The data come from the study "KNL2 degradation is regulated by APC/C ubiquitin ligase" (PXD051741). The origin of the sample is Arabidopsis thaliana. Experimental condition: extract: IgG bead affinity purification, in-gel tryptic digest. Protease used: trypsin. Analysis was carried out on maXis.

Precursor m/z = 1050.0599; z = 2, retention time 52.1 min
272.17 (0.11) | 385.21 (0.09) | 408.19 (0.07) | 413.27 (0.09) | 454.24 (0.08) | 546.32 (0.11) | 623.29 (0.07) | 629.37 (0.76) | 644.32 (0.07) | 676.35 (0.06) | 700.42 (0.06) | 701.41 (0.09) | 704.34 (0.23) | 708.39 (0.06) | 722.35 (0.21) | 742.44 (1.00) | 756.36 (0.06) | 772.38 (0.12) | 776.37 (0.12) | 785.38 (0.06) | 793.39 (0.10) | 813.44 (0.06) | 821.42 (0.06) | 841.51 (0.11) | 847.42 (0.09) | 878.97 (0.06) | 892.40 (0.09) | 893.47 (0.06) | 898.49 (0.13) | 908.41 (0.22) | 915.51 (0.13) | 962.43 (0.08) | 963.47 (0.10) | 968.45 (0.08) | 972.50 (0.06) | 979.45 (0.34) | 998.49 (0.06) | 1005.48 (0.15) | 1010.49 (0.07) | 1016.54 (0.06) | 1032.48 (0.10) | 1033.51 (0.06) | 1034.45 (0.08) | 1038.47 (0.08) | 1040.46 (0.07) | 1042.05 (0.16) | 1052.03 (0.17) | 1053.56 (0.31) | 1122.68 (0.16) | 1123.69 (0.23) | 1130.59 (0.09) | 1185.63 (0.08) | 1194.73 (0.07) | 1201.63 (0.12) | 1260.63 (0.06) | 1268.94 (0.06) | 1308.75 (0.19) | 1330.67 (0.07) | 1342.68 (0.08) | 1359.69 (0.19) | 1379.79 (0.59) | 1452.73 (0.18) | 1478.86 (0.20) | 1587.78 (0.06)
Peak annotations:
- y2 +PR, 272.17
- y5 +PFL, 629.37
- y6 +A, 700.42
- y8 +NT, 915.51
- y9 +T, 1016.54
- y10 +N, 1130.59
- y11 +A, 1201.63
- y12 +E, 1330.67
- y14 +EQ, 1587.78
- b4, 413.27
- b8, 898.49
- y14-H2O++, 785.38
- b14-H2O, 1452.73
Peptide: VVTLVEQEANTNTAPFLPR
Estimated confidence: 99%
Elemental formula: C93H151N25O30 | Theoretical neutral mass: 2098.1059 Da | Matched intensity: 21% | Precursor neutral mass: 2098.105 Da | Peptide ends: one end was not made by the enzyme | Order taken from the database: V1-L4, E6-Q7, N12-T13, P15-L17, P18-R19